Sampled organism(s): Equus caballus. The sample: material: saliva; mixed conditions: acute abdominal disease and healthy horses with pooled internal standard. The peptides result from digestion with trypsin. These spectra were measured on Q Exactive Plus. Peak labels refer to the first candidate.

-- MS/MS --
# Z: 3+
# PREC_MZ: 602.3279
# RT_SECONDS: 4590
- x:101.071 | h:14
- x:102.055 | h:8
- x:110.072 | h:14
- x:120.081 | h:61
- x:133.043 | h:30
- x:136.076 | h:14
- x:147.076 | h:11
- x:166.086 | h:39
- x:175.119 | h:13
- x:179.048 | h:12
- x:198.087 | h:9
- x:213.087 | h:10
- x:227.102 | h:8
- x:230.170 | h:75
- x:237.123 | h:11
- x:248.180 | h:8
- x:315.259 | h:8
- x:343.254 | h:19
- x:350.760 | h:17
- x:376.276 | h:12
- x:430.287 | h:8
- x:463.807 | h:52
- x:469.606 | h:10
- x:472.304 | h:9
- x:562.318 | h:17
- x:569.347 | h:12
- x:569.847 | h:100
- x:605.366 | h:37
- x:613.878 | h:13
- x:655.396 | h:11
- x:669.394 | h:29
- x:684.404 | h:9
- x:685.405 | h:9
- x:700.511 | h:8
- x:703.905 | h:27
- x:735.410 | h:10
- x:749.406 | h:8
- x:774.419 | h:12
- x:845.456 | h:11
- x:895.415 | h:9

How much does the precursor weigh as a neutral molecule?
1803.962 Da, found by subtracting 1.00728 from the m/z and multiplying the difference by 3.

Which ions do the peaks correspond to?
immonium Q = 101.07, immonium E = 102.06, immonium F = 120.08, immonium C(cam) = 133.04, y1 = 166.09, PD internal = 213.09, PE internal = 227.10, cleaved tag = 230.17, y2 = 237.12, a1 = 315.26, b1 = 343.25, b2(2+) = 350.76, b4(2+) = 463.81, b6(2+) = 569.85, b7(2+) = 605.37, b8(2+) = 669.39, b2 = 700.51, b9(2+) = 749.41

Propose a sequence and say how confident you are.
(tmt)-LK(tmt)PEPDAQC(cam)AAF
Posterior probability: 0.99
Close rivals: none found

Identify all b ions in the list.
b1, b2, b4, b6, b7, b8 and b9.

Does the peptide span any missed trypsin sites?
None present.